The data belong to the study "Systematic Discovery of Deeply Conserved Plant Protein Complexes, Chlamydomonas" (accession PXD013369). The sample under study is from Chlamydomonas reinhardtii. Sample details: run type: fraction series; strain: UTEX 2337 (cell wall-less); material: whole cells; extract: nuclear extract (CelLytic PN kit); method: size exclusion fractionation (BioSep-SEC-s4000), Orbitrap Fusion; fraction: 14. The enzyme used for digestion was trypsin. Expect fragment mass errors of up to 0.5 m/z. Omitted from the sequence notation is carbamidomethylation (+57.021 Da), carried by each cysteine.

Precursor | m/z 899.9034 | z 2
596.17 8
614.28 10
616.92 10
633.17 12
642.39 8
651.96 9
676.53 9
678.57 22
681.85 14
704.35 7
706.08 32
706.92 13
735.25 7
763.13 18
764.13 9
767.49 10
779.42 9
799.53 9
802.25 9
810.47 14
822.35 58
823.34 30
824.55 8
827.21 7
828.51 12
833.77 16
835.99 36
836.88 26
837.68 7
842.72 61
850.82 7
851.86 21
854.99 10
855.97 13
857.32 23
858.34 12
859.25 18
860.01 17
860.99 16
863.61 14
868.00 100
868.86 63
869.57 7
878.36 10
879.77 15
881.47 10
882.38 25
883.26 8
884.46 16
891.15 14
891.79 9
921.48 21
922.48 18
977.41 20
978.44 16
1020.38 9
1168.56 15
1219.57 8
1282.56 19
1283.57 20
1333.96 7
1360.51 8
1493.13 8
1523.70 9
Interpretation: DSADKDM(+15.99)VVSTQTEEK
Probability: 0.99
Also possible: n/a
Mods: oxidation on M7 | Chemical formula: C71H119N19O33S | Mass error: -0.9 ppm | Matched intensity: 29% | Bond coverage: 8 of 15 | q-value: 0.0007 | Organism: Chlamydomonas reinhardtii | Order not shown by the fragments: S2-D4, D6-M7, T11-E14, E15-K16
Fragment annotation:
  614.28 b(6)-H2O+
  706.08 y(12)++
  735.25 y(6)+
  779.42 b(7)+
  822.35 y(7)+
  823.34 y(7)+ 13C
  842.72 y(15)++
  878.36 b(8)+
  891.15 p-H2O++
  921.48 y(8)+
  977.41 b(9)+
  978.44 b(9)+ 13C
  1020.38 y(9)+
  1282.56 y(11)+
  1523.70 b(14)+